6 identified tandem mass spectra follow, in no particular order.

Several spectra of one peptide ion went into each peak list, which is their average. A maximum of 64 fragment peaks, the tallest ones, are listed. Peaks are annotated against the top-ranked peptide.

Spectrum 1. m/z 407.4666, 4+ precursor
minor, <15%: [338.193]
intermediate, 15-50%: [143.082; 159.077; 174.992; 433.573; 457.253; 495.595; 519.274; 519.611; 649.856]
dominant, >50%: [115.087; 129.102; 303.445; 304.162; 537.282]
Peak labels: 304.162 is y2, 338.193 is y5²⁺, 537.282 is y9²⁺, 649.856 is y11²⁺, 433.573 is y11³⁺, 457.253 is y12³⁺, 495.595 is y13³⁺, 519.274 is y14³⁺, 143.082 is b2, 115.087 is a2, 519.611 is y14³⁺ 13C
Candidate sequences:
  AADAPKPTAEKKDER (very high, 99%)
Modified residues: none
Cleavages seen: 7 of 14
Species: Escherichia coli

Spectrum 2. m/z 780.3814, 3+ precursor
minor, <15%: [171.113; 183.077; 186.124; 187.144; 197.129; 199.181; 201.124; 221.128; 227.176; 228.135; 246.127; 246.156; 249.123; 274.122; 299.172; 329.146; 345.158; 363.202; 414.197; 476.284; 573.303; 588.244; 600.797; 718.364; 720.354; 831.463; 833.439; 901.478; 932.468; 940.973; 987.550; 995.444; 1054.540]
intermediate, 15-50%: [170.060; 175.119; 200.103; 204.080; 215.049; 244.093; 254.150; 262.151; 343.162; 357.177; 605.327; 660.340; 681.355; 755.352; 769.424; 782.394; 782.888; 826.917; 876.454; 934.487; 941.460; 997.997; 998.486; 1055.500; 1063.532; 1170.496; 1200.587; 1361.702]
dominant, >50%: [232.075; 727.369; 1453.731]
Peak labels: 175.119 is y1, 262.151 is y2, 363.202 is y3, 476.284 is y4, 605.327 is y5, 720.354 is y6, 833.439 is y7, 934.487 is y8, 1063.532 is y9, 1200.587 is y10, 600.797 is y10²⁺, 1453.731 is y13, 727.369 is y13²⁺, 826.917 is y15²⁺, 876.454 is y16²⁺, 940.973 is y17²⁺, 997.997 is y18²⁺, 1054.540 is y19²⁺, 232.075 is b2, 345.158 is b3, 588.244 is b5, 718.364 is y13-H2O²⁺, 782.394 is y14-H2O²⁺, 782.888 is y14-NH3²⁺, 204.080 is a2, 171.113 is internal VA, 200.103 is internal AQ, 228.135 is internal LN, 244.093 is internal NE, 246.127 is internal C(cam)L-CO, 254.150 is internal PGV, 274.122 is internal C(cam)L, 299.172 is internal VAQ, 343.162 is internal NEV, 357.177 is internal LNE, 414.197 is internal NEVA, 941.460 is y17²⁺ 13C, 998.486 is y18²⁺ 13C
Candidate sequences:
  AC(cam)LNEVAQPGVHETLDELTSR (very high, 99%)
Modified residues: carbamidomethylation on C2
Cleavages seen: 16 of 20

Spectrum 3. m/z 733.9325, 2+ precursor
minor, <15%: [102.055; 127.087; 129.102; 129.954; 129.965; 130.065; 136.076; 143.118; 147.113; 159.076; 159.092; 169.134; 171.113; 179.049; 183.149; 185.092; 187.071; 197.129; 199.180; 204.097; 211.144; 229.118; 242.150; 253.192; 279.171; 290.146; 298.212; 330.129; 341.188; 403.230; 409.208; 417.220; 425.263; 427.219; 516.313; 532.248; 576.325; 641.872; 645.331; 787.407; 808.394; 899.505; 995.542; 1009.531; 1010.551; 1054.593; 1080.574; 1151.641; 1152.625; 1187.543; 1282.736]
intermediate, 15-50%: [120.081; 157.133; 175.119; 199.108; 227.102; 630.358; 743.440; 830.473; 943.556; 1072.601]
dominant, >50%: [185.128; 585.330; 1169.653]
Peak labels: 175.119 is y1, 290.146 is y2, 403.230 is y3, 516.313 is y4, 630.358 is y5, 743.440 is y6, 830.473 is y7, 943.556 is y8, 1072.601 is y9, 1169.653 is y10, 585.330 is y10²⁺, 1282.736 is y11, 641.872 is y11²⁺, 185.128 is b2, 298.212 is b3, 1054.593 is y9-H2O, 1151.641 is y10-H2O, 1152.625 is y10-NH3, 576.325 is y10-H2O²⁺, 157.133 is a2, 183.149 is internal LP-CO, 199.108 is internal PE-CO, 211.144 is internal LP, 227.102 is internal PE, 229.118 is internal ID, 427.219 is internal PELS, 102.055 is imm E
Candidate sequences:
  AILPELSLNIIDR (very high, 99%)
Modified residues: none
Cleavages seen: 11 of 12
Species: Escherichia coli

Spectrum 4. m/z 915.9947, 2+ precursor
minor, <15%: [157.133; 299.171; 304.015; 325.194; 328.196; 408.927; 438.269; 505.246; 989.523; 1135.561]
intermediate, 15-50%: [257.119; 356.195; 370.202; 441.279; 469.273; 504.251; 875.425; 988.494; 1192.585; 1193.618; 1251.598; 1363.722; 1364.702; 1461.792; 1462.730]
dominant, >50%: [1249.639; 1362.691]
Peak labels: 504.251 is y6, 875.425 is y10, 988.494 is y11, 1135.561 is y12, 1192.585 is y13, 1249.639 is y14, 1362.691 is y15, 1461.792 is y16, 299.171 is b4, 370.202 is b5, 469.273 is b6, 157.133 is a2, 441.279 is a6, 505.246 is y6 13C
Candidate sequences:
  AIGGAVLGGFLGNTVGGGTGR (high, 90%)
Modified residues: none
Cleavages seen: 9 of 20
Species: Escherichia coli

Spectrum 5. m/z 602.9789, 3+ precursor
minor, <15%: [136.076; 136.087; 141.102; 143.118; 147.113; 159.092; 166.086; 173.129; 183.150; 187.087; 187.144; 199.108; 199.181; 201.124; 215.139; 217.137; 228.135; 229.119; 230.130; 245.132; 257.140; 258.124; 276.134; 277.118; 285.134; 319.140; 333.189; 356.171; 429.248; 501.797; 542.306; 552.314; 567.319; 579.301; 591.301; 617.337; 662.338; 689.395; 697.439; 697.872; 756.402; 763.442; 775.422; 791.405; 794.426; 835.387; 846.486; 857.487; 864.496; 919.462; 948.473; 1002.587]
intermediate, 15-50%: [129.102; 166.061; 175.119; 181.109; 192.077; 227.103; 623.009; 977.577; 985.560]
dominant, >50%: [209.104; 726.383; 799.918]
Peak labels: 175.119 is y1, 1002.587 is y8, 501.797 is y8²⁺, 567.319 is y9²⁺, 697.872 is y11²⁺, 726.383 is y12²⁺, 799.918 is y13²⁺, 579.301 is y14³⁺, 209.104 is b2, 356.171 is b3, 662.338 is y5-NH3, 775.422 is y6-NH3, 985.560 is y8-NH3, 791.405 is y13-NH3²⁺, 181.109 is a2, 257.140 is internal HF-CO, 285.134 is internal HF, 319.140 is internal GFN, 136.076 is imm Y
Candidate sequences:
  AHFGFNMPILYNARR (high, 90%)
Modified residues: none
Cleavages seen: 7 of 14
Species: Escherichia coli

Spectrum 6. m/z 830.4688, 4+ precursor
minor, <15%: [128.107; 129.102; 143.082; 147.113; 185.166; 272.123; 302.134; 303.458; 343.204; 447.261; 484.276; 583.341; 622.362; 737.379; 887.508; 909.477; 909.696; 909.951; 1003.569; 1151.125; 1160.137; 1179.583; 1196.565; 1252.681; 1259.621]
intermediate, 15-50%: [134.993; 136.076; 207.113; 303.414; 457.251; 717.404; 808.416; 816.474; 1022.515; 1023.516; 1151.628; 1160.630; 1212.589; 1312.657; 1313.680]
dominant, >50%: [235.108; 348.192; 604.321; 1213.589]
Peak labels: 343.204 is y3, 457.251 is y4, 604.321 is y5, 717.404 is y6, 816.474 is y7, 887.508 is y8, 143.082 is b2, 272.123 is b3, 484.276 is b5, 583.341 is b6, 1003.569 is b20²⁺, 1160.137 is b23²⁺, 1151.125 is b23-H2O²⁺, 1151.628 is b23-H2O²⁺ 13C, 1160.630 is b23²⁺ 13C
Candidate sequences:
  AAEVLVVDTRNGNILAKVAAPESLAVLFNPAR (high, 90%)
Modified residues: none
Cleavages seen: 12 of 31
Species: Escherichia coli

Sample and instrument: The sample derives from Escherichia coli. Precursors were fragmented using HCD.